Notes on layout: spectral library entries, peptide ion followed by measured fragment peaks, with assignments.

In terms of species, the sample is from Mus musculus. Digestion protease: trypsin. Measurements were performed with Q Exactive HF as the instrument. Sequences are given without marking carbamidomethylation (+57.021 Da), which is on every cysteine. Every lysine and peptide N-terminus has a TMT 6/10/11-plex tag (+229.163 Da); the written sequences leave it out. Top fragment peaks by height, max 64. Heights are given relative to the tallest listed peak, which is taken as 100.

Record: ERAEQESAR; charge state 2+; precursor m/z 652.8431
1148.577=16
1147.581=8
1132.538=14
1130.525=23
1129.527=13
1102.575=18
1090.523=10
1089.530=8
1087.514=11
1086.527=5
1059.526=5 (b_7)
1042.502=5 (b_7-NH3)
1031.535=11 (a_7)
972.497=14 (b_6)
955.472=17 (b_6-NH3)
944.501=16 (a_6)
929.445=9 (y_8-NH3)
927.476=7
826.428=13 (b_5-NH3)
798.433=7
790.372=27 (y_7)
715.395=16 (b_4)
698.367=29 (b_4-NH3)
687.400=9 (a_4)
644.330=100 (parent-NH3^2)
643.838=9 (parent-H2O^2)
635.817=9
635.324=8
631.832=15
622.825=32
590.292=23 (y_5)
588.356=84
574.789=15
574.285=8
569.326=19 (b_3-NH3)
561.334=12
530.267=11 (b_7^2)
515.315=8 (b_2)
510.274=8
502.319=8
498.287=8 (b_2-NH3)
486.752=10 (b_6^2)
473.739=20 (y_8^2)
473.291=19
472.755=14
376.275=15
361.027=10
359.213=11 (b_1)
359.028=11
358.201=10 (b_4^2)
333.188=37 (y_3)
230.170=43 (intact tag)
229.130=11 (y_2-NH3)
215.147=8
176.160=8
175.119=89 (y_1)
159.077=5 (int SA)
158.093=28 (y_1-NH3)
116.071=14
115.087=15
113.071=9
112.088=23 (Imm-R-NH3)
110.072=16
102.056=8 (Imm-E)
Estimated confidence: near certain

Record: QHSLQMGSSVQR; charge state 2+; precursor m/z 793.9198
1432.715=30
1430.706=33
1429.704=29
1428.703=8
1414.696=8
1412.686=8
1358.672=6
1357.667=5
1230.611=23 (y_11 M+1)
1229.608=21 (y_11)
1212.594=6
1092.549=29 (y_10)
1005.518=17 (y_9)
892.434=12 (y_8)
875.413=6 (y_8-NH3)
823.465=20 (b_5)
785.410=7 (parent-NH3^2)
764.373=14 (y_7)
730.396=8
712.435=5
695.405=21 (b_4)
677.394=6 (b_4-H2O)
667.409=7 (a_4)
633.333=15 (y_6)
616.323=7
582.321=31 (b_3)
575.288=6
564.311=9 (b_3-H2O)
554.326=9 (a_3)
541.280=5
506.268=6 (b_7^2)
495.289=30 (b_2)
489.279=6 (y_4)
467.294=20 (a_2)
466.241=10 (int HSLQ)
412.236=26
402.247=5 (y_3)
358.229=77 (b_1)
330.234=52 (a_1)
329.182=5 (int SLQ)
303.179=6 (y_2)
291.664=8
290.162=5
286.152=19 (y_2-NH3)
269.125=8
268.141=9
247.197=17
230.171=100 (intact tag)
228.135=5 (int VQ)
225.099=16 (int HS)
188.160=12
186.153=8
176.160=13
175.157=6
175.119=48 (y_1)
173.150=14
158.137=6
158.093=10 (y_1-NH3)
156.124=5
155.126=5
116.071=8
112.088=8 (Imm-R-NH3)
110.072=38 (Imm-H)
101.072=12 (Imm-Q)
Estimated confidence: near certain

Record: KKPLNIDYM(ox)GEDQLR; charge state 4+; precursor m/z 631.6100
1341.865=8
1339.848=6
1114.748=7
1078.483=14 (y_9-CH4SO)
963.454=30 (y_8-CH4SO)
903.550=8
801.471=6
800.391=38 (y_7-CH4SO)
765.934=5
748.994=63 (b_7^2)
748.495=9
717.354=65 (y_6)
677.485=8
670.431=20
669.930=12
660.335=8 (y_5)
634.938=58 (b_5^2)
634.437=12
620.941=9
588.359=11
587.429=10 (b_1)
577.918=8 (b_4^2)
563.918=11
557.879=7
556.373=8
544.688=10
538.684=7
531.290=20 (y_4)
499.665=100 (b_7^3)
499.330=13
486.860=6
475.671=6
472.848=17 (b_2^2)
461.322=7 (b_6^3)
458.850=13
451.991=15
423.627=49 (b_5^3)
416.262=48 (y_3)
414.295=21
399.236=7 (y_3-NH3)
398.252=6 (y_3-H2O)
385.613=14 (b_4^3)
385.281=5
376.279=31
359.214=8
331.218=7
315.567=13 (b_2^3)
306.236=14
288.204=7 (y_2)
280.221=7
271.177=8 (y_2-NH3)
251.104=6
244.093=12 (int DQ)
230.171=64 (intact tag)
230.081=6
188.160=6
187.071=8 (int GE)
176.160=5
175.119=41 (y_1)
158.093=12 (y_1-NH3)
136.076=61 (Imm-Y)
119.050=5
112.087=5 (Imm-R-NH3)
110.072=7
Estimated confidence: very likely